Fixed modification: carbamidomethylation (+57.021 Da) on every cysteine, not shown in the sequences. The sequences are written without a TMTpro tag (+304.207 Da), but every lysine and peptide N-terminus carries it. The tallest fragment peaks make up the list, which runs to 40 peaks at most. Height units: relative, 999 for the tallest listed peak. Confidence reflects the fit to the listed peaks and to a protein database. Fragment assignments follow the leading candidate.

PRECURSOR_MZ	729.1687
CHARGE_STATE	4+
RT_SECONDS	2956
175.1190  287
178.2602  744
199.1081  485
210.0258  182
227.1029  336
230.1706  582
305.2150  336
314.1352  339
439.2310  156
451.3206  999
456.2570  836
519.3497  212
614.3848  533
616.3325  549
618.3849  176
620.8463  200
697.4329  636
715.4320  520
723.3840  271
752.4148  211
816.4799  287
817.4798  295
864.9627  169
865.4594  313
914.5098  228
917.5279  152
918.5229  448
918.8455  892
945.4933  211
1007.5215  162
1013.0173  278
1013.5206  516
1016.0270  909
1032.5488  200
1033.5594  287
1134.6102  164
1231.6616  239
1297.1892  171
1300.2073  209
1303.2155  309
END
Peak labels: y1 +R (175.1190), y15 2+ (1032.5488), b5 2+ (618.3849), cleaved tag (305.2150)
Possible peptides:
1. LKEQQLEEAAKEQEATR	0.60

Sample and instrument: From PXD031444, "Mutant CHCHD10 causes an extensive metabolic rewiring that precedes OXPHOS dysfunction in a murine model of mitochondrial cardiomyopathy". The sample analysed here came from Mus musculus. Proteins were digested with trypsin. How were the spectra acquired? On Orbitrap Fusion Lumos, using HCD.